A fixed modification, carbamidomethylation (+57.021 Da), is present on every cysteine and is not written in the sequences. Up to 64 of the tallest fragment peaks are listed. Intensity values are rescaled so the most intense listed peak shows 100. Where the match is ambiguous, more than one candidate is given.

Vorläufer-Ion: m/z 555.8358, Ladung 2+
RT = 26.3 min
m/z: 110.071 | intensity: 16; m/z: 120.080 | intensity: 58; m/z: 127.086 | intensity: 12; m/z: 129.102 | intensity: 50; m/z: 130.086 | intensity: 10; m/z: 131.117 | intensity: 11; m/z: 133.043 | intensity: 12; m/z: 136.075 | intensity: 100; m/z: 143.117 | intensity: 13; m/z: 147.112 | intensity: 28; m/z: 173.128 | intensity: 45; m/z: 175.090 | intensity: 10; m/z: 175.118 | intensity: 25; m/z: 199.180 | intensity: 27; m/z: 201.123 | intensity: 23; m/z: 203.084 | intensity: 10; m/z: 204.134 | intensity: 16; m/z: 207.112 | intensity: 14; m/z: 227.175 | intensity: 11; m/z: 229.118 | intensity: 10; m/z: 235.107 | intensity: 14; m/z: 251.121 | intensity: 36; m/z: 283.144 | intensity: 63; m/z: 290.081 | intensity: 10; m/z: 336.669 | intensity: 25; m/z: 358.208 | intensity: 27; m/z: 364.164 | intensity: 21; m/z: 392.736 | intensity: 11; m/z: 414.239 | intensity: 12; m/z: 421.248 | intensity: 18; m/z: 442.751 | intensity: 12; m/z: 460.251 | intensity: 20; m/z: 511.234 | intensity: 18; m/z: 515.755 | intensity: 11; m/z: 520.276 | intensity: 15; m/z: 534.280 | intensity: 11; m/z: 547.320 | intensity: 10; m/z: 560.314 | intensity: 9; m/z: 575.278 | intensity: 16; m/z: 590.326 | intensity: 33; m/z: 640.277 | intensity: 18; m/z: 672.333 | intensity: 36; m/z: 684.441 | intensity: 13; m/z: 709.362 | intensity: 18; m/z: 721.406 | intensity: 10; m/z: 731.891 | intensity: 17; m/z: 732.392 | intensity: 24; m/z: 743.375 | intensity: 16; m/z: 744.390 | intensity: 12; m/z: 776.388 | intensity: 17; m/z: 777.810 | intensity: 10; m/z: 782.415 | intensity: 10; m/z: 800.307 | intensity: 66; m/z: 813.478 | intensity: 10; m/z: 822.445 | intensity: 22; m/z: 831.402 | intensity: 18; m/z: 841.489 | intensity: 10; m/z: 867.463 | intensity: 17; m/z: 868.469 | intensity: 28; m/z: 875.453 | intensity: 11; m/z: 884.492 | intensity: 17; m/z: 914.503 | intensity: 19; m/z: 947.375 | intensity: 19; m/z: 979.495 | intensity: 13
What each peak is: 147.112: y1 +K; 204.134: y2 +G; 560.314: y5 +NK(+43.01)A; 414.239: y8^2 +PGL; 884.492: y9 +G; 442.751: y9^2; 227.175: b2 +LL; 129.102: y1-H2O; 130.086: y1-NH3; 867.463: y9-NH3; 199.180: a2; 547.320: precursor-NH3^2
Call: LLGPGLNK(+43.01)AGK (0.40); or another sequence or form (0.60)

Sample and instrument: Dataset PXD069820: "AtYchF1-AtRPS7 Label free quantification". The sample under study is from Arabidopsis thaliana. Sample conditions: material: whole seedlings; time: 11 days old. Digested with trypsin. The peptide ions were fragmented by HCD; the mass spectrometer was Orbitrap Fusion Lumos.